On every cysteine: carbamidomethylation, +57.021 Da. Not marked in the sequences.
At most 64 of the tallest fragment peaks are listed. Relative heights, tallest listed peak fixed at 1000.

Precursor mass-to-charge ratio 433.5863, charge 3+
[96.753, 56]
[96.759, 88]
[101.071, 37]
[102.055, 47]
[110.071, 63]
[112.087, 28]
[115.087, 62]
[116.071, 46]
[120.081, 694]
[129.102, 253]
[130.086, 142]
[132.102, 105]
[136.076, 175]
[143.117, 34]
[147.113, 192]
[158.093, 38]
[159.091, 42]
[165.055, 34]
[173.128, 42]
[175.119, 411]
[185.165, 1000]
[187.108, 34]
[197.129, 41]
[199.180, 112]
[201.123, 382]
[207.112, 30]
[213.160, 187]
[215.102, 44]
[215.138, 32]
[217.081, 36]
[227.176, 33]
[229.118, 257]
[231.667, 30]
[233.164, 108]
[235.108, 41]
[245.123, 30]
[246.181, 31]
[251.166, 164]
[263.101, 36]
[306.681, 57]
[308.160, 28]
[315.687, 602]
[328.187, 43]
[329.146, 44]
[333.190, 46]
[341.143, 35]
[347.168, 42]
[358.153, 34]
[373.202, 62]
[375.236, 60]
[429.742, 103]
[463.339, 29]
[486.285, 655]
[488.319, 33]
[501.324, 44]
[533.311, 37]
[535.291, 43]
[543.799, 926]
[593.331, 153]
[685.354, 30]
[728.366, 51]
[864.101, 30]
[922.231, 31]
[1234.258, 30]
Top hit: LVDLLDEGIRR
ID confidence: high
Chemical formula: C56H99N17O18
Theoretical neutral mass: 1297.7354 Da
Mass error: +1.3 ppm
Cleavages seen: 8 of 10
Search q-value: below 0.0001
Source protein: Arginine--tRNA ligase, cytoplasmic (TRIADDRAFT_56467, B3RY80)
Residues: 470-480
Residues whose order the peaks leave open: G8-R10
Fragment annotation: y1 = 175.119; y4 = 501.324; y4²⁺ = 251.166; y5²⁺ = 315.687; y6²⁺ = 373.202; y7²⁺ = 429.742; y8²⁺ = 486.285; y9²⁺ = 543.799; y10²⁺ = 593.331; b2 = 213.160; b3 = 328.187; y1-NH3 = 158.093; y5-H2O²⁺ = 306.681; y6-NH3 = 728.366; a2 = 185.165; internal-VD-CO = 187.108; internal-LL-CO = 199.180; internal-DL-CO = 201.123; internal-VD = 215.102; internal-LL = 227.176; internal-DL = 229.118; imm. E = 102.055; imm. R-NH3 = 112.087

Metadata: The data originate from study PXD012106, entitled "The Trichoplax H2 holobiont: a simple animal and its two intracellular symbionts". Sample source (organism): Trichoplax sp. H2. Recorded for this sample: material: whole animals. Proteins were proteolysed with trypsin. Acquisition: HCD on Q Exactive.